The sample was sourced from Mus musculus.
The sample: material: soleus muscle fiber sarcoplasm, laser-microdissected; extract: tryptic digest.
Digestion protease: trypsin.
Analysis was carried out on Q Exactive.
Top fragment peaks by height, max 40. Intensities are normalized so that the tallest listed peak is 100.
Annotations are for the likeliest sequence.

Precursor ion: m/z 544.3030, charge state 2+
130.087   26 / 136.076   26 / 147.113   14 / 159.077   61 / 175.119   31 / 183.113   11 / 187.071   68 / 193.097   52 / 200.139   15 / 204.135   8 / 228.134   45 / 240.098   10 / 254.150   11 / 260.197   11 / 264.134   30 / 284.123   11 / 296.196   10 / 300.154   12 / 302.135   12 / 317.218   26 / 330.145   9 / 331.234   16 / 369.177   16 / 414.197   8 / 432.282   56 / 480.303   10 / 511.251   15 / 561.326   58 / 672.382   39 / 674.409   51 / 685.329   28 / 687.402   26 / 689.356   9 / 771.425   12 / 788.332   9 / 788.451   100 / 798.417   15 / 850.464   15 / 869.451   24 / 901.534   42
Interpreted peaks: none made
Match: unassigned
Neutral mass: 1086.591 Da